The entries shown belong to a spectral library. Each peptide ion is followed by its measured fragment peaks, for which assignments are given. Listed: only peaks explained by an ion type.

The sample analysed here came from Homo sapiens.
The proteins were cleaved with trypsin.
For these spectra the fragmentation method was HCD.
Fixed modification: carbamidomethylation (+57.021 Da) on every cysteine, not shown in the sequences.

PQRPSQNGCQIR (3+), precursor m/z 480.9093
112.088, 99 [imm. R-NH3];
133.043, 106 [imm. C(cam)];
157.108, 63 [y1-H2O];
158.093, 116 [y1-NH3];
175.119, 999 [y1];
198.124, 284 [a2];
226.119, 409 [b2];
288.204, 278 [y2];
365.191, 116 [b3-NH3];
382.218, 293 [b3];
399.234, 113 [y3-NH3];
404.712, 89 [b7 2+];
416.263, 535 [y3];
576.294, 484 [y4];
633.316, 813 [y5];
694.367, 346 [b6];
747.358, 758 [y6];
1059.496, 213 [y9]
Estimated confidence: 99%

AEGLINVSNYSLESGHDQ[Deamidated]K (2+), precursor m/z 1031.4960
136.076, 125 [imm. Y];
173.092, 48 [a2];
186.124, 49 [NV-CO internal];
187.072, 30 [EG internal];
201.087, 251 [b2];
214.119, 42 [NV internal];
228.135, 154 [IN internal];
253.094, 45 [HD internal];
258.109, 660 [b3];
258.144, 99 [y2-H2O];
276.156, 144 [y2];
284.199, 40 [GLI internal];
300.156, 44 [EGL internal];
341.217, 40 [LIN internal];
343.198, 720 [a4];
371.193, 726 [b4];
391.181, 131 [y3];
398.238, 40 [GLIN internal];
413.243, 30 [EGLI internal];
456.282, 248 [a5];
484.277, 148 [b5];
493.227, 121 [YSLE internal];
528.246, 125 [y4];
581.296, 174 [b6-NH3];
585.267, 146 [y5];
598.315, 110 [b6];
672.294, 406 [y6];
680.368, 112 [b7-NH3];
697.390, 249 [b7];
789.868, 36 [y14 2+];
801.340, 223 [y7];
837.889, 52 [y15-NH3 2+];
846.396, 103 [y15 2+];
914.419, 132 [y8];
931.445, 57 [y17 2+];
1001.451, 433 [y9];
1022.978, 95 [parent-NH3 2+];
1061.534, 47 [b10];
1164.529, 206 [y10];
1278.572, 246 [y11];
1347.586, 58 [y12-H2O];
1365.597, 999 [y12];
1464.665, 214 [y13];
1561.681, 111 [y14-NH3];
1578.709, 528 [y14]
Estimated confidence: 99%

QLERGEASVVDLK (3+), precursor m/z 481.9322
129.103, 547 [y1-H2O];
130.087, 183 [y1-NH3];
147.113, 523 [y1];
159.077, 36 [AS internal];
159.113, 225 [SV-CO internal];
169.098, 489 [SV-H2O internal];
187.071, 47 [GE internal];
187.108, 171 [SV internal];
214.155, 66 [a2];
215.103, 53 [VD internal];
225.124, 45 [b2-NH3];
242.187, 120 [y2-H2O];
258.146, 57 [ASV internal];
260.198, 999 [y2];
314.173, 43 [VVD internal];
343.174, 125 [ERG internal];
348.178, 31 [b6-H2O 2+];
354.169, 41 [b3-NH3];
375.224, 240 [y3];
383.696, 44 [b7-H2O 2+];
427.214, 189 [b8-H2O 2+];
427.709, 141 [b8-NH3 2+];
474.298, 431 [y4];
475.929, 517 [parent-H2O 3+];
476.744, 173 [b9-H2O 2+];
510.268, 71 [b4-NH3];
537.304, 55 [y10 2+];
573.364, 143 [y5];
583.796, 840 [b11-H2O 2+];
601.826, 151 [y11 2+];
658.366, 129 [y12 2+];
660.396, 362 [y6];
696.332, 548 [b6-NH3];
767.372, 228 [b7-NH3];
853.423, 161 [b8-H2O];
854.402, 243 [b8-NH3];
952.487, 126 [b9-H2O];
953.478, 50 [b9-NH3]
Estimated confidence: 99%